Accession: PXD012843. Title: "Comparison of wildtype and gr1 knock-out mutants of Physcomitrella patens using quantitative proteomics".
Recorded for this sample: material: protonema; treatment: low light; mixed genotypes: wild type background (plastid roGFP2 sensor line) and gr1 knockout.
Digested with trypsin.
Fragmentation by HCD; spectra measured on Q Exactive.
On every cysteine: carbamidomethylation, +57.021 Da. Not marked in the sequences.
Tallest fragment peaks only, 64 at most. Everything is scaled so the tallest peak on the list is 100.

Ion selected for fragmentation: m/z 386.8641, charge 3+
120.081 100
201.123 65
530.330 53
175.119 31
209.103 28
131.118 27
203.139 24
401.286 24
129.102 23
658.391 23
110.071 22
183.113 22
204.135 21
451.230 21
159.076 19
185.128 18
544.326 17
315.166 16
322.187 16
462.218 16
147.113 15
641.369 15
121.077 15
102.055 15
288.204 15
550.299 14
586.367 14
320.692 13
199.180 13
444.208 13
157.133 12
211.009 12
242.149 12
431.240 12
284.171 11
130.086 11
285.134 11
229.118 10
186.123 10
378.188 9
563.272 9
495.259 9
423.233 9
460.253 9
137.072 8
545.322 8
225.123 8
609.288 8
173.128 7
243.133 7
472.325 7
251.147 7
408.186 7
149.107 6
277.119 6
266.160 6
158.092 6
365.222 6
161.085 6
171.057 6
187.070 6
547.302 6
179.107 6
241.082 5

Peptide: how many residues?
10 residues long.

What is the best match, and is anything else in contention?
AHLEVFEEGK 99%

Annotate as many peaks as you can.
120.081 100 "imm(F)"
201.123 65 "unknown"
530.330 53 "unknown"
175.119 31 "unknown"
209.103 28 "b2"
131.118 27 "unknown"
203.139 24 "unknown"
401.286 24 "unknown"
129.102 23 "y1-H2O"
658.391 23 "unknown"
110.071 22 "imm(H)"
183.113 22 "unknown"
204.135 21 "y2"
451.230 21 "b4"
159.076 19 "unknown"
185.128 18 "unknown"
544.326 17 "unknown"
315.166 16 "y3-H2O"
322.187 16 "b3"
462.218 16 "y4"
147.113 15 "y1"
641.369 15 "unknown"
121.077 15 "unknown"
102.055 15 "imm(E)"
288.204 15 "unknown"
550.299 14 "b5"
586.367 14 "unknown"
320.692 13 "unknown"
199.180 13 "unknown"
444.208 13 "y4-H2O"
157.133 12 "unknown"
211.009 12 "unknown"
242.149 12 "unknown"
431.240 12 "unknown"
284.171 11 "unknown"
130.086 11 "y1-NH3"
285.134 11 "unknown"
229.118 10 "unknown"
186.123 10 "y2-H2O"
378.188 9 "unknown"
563.272 9 "unknown"
495.259 9 "unknown"
423.233 9 "a4"
460.253 9 "unknown"
137.072 8 "unknown"
545.322 8 "unknown"
225.123 8 "unknown"
609.288 8 "y5"
173.128 7 "unknown"
243.133 7 "unknown"
472.325 7 "unknown"
251.147 7 "unknown"
408.186 7 "unknown"
149.107 6 "unknown"
277.119 6 "unknown"
266.160 6 "unknown"
158.092 6 "unknown"
365.222 6 "unknown"
161.085 6 "unknown"
171.057 6 "unknown"
187.070 6 "unknown"
547.302 6 "unknown"
179.107 6 "unknown"
241.082 5 "unknown"

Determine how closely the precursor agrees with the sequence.
m/z calculated: 386.8645. Resulting error: -1.0 ppm.

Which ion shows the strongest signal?
The signal at m/z 120.081 is annotated imm(F): the immonium ion of phenylalanine.

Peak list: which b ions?
b2, b3, b4 and b5.